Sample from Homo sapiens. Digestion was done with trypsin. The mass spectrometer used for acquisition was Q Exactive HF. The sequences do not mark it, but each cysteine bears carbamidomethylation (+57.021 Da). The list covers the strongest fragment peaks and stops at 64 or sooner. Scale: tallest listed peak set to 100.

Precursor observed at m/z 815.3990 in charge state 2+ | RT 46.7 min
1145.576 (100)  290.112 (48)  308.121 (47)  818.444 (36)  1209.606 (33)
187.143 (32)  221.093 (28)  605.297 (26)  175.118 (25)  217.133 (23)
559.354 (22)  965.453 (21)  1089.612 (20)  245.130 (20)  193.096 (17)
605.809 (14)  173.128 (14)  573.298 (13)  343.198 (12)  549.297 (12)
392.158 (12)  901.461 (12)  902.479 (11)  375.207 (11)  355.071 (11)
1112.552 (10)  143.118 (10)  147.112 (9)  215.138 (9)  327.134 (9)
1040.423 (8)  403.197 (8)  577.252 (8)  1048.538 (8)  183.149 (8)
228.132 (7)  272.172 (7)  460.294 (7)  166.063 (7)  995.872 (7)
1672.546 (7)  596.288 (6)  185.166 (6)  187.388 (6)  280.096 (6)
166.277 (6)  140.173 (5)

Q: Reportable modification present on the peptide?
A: Yes, it carries oxidation on M7.

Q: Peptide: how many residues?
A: 15 residues.

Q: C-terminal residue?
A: Arginine, symbol R.

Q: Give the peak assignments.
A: y1 = 175.118; y4 = 460.294; y5 = 559.354; y8 = 818.444; y10 = 1112.552; y11 = 1209.606; y11++ = 605.297; b2 = 221.093; b3 = 308.121; y10-CH4SO = 1048.538; y11-H2O++ = 596.288; b3-H2O = 290.112; b4-H2O = 403.197; a2 = 193.096; int. PF-CO = 217.133; int. PF = 245.130

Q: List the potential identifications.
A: GYSIPFM(+15.99)GSDVSVVR
Certainty: firm
Alternative assignments: none

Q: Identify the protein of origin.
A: Saccharopine dehydrogenase-like oxidoreductase (SCCPDH, Q8NBX0), residues 243 to 257.

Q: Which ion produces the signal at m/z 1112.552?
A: The peak at m/z 1112.552 belongs to y10, i.e. the last 10 residues (FMGSDVSVVR), charge 1+.

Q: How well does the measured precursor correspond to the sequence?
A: The theoretical m/z is 815.4007, which gives an error of -2.1 ppm.